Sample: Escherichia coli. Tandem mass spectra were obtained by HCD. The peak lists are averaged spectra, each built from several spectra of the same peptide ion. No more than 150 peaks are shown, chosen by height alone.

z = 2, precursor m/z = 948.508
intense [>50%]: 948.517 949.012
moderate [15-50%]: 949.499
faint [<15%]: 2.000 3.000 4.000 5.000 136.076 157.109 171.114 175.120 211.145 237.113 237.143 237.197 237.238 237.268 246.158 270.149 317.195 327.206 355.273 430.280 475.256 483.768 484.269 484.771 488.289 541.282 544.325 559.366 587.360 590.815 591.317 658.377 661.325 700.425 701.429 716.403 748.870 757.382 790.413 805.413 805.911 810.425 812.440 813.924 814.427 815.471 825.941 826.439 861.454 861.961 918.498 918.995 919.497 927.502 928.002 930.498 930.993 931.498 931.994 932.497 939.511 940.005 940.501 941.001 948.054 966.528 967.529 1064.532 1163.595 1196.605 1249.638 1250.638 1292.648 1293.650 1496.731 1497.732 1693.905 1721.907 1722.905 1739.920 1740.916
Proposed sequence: LGVLGFEVDHERNLAAR
Confidence: 0.99
Bonds covered: 13 of 16; Protein match: Acetate kinase (ackA, P0A6A3); Order not shown by the fragments: L1-G2, G5-F6, H10-E11
Fragment assignments:
y1: 175.120
y2: 246.158
y3: 317.195
y4: 430.280
y5: 544.325
y6: 700.425
y8: 966.528
y8^2+: 483.768
y9^2+: 541.282
y10^2+: 590.815
y13^2+: 757.382
y14^2+: 813.924
b2: 171.114
b6: 587.360
b7: 716.403
b8: 815.471
b9: 930.498
b11: 1196.605
b14^2+: 790.413
b15^2+: 825.941
b16: 1721.907
b16^2+: 861.454
y1-H2O: 157.109
y7-NH3: 812.440
y8-NH3^2+: 475.256
y9-NH3: 1064.532
y10-NH3: 1163.595
y11-NH3: 1292.648
y13-NH3: 1496.731
y13-NH3^2+: 748.870
y14-NH3^2+: 805.413
a6: 559.366
a16: 1693.905
prec-H2O^2+: 939.511
prec-NH3^2+: 940.005
prec^2+: 948.517
GVLG internal: 327.206
y8^2+ iso1: 484.269
y8^2+ iso2: 484.771
y10^2+ iso1: 591.317
y6 iso1: 701.429
y14-NH3^2+ iso1: 805.911
y14^2+ iso1: 814.427
b15^2+ iso1: 826.439
b16^2+ iso1: 861.961
b9 iso1: 931.498
b9 iso2: 932.497
prec-NH3^2+ iso1: 940.501
prec-NH3^2+ iso2: 941.001
prec^2+ iso1: 949.012
prec^2+ iso2: 949.499
y8 iso1: 967.529
y11-NH3 iso1: 1293.650
y13-NH3 iso1: 1497.732
b16 iso1: 1722.905